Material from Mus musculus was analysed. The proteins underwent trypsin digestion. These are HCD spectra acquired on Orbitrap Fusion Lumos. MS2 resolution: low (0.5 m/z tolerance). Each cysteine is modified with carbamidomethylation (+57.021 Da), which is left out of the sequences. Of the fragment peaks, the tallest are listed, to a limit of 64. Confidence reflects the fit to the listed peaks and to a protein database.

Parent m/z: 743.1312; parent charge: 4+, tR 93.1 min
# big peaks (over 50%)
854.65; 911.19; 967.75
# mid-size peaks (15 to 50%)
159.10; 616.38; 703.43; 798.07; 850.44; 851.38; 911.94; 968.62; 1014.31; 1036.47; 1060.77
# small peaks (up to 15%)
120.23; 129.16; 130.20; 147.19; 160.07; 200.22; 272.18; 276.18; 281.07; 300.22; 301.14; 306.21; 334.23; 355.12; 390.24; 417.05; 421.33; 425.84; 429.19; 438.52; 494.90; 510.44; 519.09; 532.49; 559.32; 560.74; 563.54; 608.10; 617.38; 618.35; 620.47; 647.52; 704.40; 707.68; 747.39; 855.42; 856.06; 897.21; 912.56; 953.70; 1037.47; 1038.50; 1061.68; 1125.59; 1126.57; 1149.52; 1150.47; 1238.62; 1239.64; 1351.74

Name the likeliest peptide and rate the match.
- KRNETSVIDHIGEDLLIWFSGPGEEK, 99%

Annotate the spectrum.
* 147.19 = y1
* 276.18 = y2
* 559.32 = y5
* 616.38 = y6
* 703.43 = y7
* 850.44 = y8
* 425.84 = y8²⁺
* 1036.47 = y9
* 519.09 = y9²⁺
* 1149.52 = y10
* 200.22 = b3²⁺
* 647.52 = b11²⁺
* 798.07 = b14²⁺
* 532.49 = b14³⁺
* 854.65 = b15²⁺
* 911.19 = b16²⁺
* 967.75 = b17²⁺
* 1060.77 = b18²⁺
* 129.16 = y1-H2O
* 510.44 = b4-H2O
* 120.23 = imm(F)
* 159.10 = imm(W)
* 617.38 = y6 iso1
* 704.40 = y7 iso1
* 851.38 = y8 iso1
* 1037.47 = y9 iso1
* 1150.47 = y10 iso1

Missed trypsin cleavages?
The missed-cleavage count is 2, with no cut after K1 and R2.

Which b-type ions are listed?
b3, b11, b14, b15, b16, b17 and b18.

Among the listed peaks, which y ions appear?
y1, y2, y5, y6, y7, y8, y9 and y10.